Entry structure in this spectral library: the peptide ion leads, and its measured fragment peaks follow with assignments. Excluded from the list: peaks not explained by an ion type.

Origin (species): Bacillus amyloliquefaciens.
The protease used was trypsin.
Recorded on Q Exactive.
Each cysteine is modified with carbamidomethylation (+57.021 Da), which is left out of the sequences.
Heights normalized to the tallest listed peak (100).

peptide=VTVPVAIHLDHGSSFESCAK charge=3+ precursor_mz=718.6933
* 110.071; 16 imm. H
* 120.081; 6 imm. F
* 129.102; 15 y1-H2O
* 130.086; 6 y1-NH3
* 147.112; 14 y1
* 169.134; 60 internal VP-CO
* 173.128; 48 a2
* 183.113; 100 b2-H2O
* 197.128; 40 internal VP
* 200.140; 21 y2-H2O
* 201.123; 51 b2
* 218.151; 11 y2
* 251.150; 14 internal IH
* 268.165; 48 internal PVA
* 282.181; 39 b3-H2O
* 322.186; 13 internal AIH
* 378.177; 11 y3
* 381.249; 17 internal PVAI
* 465.213; 24 y4
* 518.307; 18 internal PVAIH
* 594.251; 12 y5
* 618.962; 22 y17+++
* 619.297; 37 y17+++ M+1
* 631.390; 11 internal PVAIHL
* 737.821; 40 y13++
* 741.319; 5 y6
* 794.359; 11 y14++
* 794.859; 16 y14++ M+1
* 820.874; 6 y15-H2O++
* 828.345; 12 y7
* 829.882; 57 y15++
* 879.421; 15 y16++
* 879.918; 19 y16++ M+1
* 915.383; 7 y8
* 918.935; 5 y17-H2O++
* 919.436; 7 y17-NH3++
* 927.943; 78 y17++
* 972.410; 34 y9
* 977.463; 5 y18++
* 1109.471; 33 y10
* 1224.498; 29 y11
* 1337.565; 21 y12
Est. probability: 99%

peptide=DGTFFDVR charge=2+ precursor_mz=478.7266
* 120.081; 44 imm. F
* 145.060; 4 a2
* 158.092; 4 y1-NH3
* 173.055; 3 b2
* 175.119; 21 y1
* 256.092; 5 b3-H2O
* 257.161; 3 y2-NH3
* 274.187; 100 y2
* 389.213; 12 y3
* 536.281; 33 y4
* 683.348; 22 y5
Est. probability: 99%

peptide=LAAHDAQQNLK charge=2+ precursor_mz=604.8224
* 101.071; 26 imm. Q
* 110.072; 92 imm. H
* 129.102; 57 y1-H2O
* 130.086; 35 y1-NH3
* 147.113; 70 y1
* 157.134; 34 a2
* 181.109; 20 internal AH-CO
* 185.129; 46 b2
* 209.103; 34 internal AH
* 253.093; 22 internal HD
* 260.197; 23 y2
* 324.130; 25 internal AHD
* 365.230; 23 a4
* 374.243; 19 y3
* 393.226; 14 b4
* 395.165; 11 internal AAHD
* 477.244; 85 y8++
* 502.297; 12 y4
* 508.251; 23 b5
* 512.762; 35 y9++
* 548.282; 27 y10++
* 579.290; 18 b6
* 596.314; 13 precursor-NH3++
* 630.358; 12 y5
* 701.394; 43 y6
* 707.350; 27 b7
* 816.421; 100 y7
* 835.409; 30 b8
* 932.429; 14 b9-NH3
* 949.452; 38 b9
* 953.482; 26 y8
* 1024.521; 22 y9
Est. probability: 99%

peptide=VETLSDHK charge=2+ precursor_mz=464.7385
* 102.055; 28 imm. E
* 110.071; 57 imm. H
* 129.102; 17 y1-H2O
* 147.113; 10 y1
* 201.123; 100 a2
* 229.118; 57 b2
* 253.093; 13 internal DH
* 266.161; 25 y2-H2O
* 284.171; 66 y2
* 330.166; 7 b3
* 340.124; 12 internal SDH
* 399.199; 10 y3
* 406.201; 13 y7-H2O++
* 468.220; 14 y4-H2O
* 486.230; 38 y4
* 599.314; 23 y5
* 682.350; 19 y6-H2O
* 700.362; 75 y6
* 811.394; 23 y7-H2O
* 829.405; 32 y7
Est. probability: 99%

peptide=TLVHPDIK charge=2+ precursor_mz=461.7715
* 110.072; 37 imm. H
* 129.102; 46 y1-H2O
* 130.087; 19 y1-NH3
* 147.113; 49 y1
* 187.144; 100 a2
* 215.139; 35 b2
* 260.197; 40 y2
* 451.266; 11 b4
* 472.275; 33 y4
Est. probability: 95%